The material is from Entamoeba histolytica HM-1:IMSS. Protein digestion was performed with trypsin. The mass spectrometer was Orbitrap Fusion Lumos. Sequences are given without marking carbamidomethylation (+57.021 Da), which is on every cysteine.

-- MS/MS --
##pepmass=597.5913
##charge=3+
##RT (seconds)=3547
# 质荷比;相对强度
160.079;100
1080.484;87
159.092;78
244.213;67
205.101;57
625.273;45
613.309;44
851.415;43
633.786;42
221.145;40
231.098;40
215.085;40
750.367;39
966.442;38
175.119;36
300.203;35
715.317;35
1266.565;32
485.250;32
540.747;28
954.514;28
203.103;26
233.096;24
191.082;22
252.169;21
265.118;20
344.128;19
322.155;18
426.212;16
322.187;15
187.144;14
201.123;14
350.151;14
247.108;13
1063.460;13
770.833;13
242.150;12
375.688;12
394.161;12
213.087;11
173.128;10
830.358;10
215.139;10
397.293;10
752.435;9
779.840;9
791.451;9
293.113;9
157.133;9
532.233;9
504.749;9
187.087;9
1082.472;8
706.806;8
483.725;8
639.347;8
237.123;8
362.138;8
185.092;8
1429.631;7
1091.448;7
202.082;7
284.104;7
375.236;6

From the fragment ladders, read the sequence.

Precursor at m/z 597.5913 and 3+, hence neutral mass 1789.752 Da.

y ladder, read from the C-terminal end, beginning with water plus a proton (19.018):
y1 175.119: +156.101 = R
y2 322.187: +147.068 = F
y3 485.250: +163.063 = Y
y4 613.309: +128.059 = Q
y5 750.367: +137.058 = H
y6 851.415: +101.048 = T
y7 966.442: +115.027 = D
y8 1080.484: +114.042 = N
y9 1266.565: +186.081 = W
y10 1429.631: +163.066 = Y
Delta mass, final y ion to intact peptide (MH+): 361.13 = a gap of unknown composition

Reading the b ions from the N-terminus, with a proton (1.007) as the start:
b2 233.096: +232.089 = a gap consistent with M + T
b3 362.138: +129.042 = E

Partial sequence: [232.089 Da]EYWNDTHQYFR.

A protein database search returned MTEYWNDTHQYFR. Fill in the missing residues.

232.089 Da is MT, whose residues add up to 232.088.
Its calculated mass is 1789.752 Da, and the precursor gives 1789.752.

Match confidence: near certain
Explained peaks:
1080.484  y_8
159.092  immonium W
205.101  a_2
625.273  y_9-17^2
613.309  y_4
851.415  y_6
633.786  y_9^2
231.098  int. TE
215.085  b_2-18
750.367  y_5
966.442  y_7
175.119  y_1
715.317  y_10^2
1266.565  y_9
485.250  y_3
540.747  y_8^2
203.103  int. TE-28
233.096  b_2
265.118  int. EY-28
344.128  b_3-18
322.155  int. YW-28
426.212  y_6^2
322.187  y_2
350.151  int. YW
1063.460  y_8-17
770.833  y_11-18^2
375.688  y_5^2
394.161  int. TEY
213.087  int. TE-18
830.358  y_12^2
779.840  y_11^2
293.113  int. EY
532.233  y_8-17^2
706.806  y_10-17^2
483.725  y_7^2
362.138  b_3
1429.631  y_10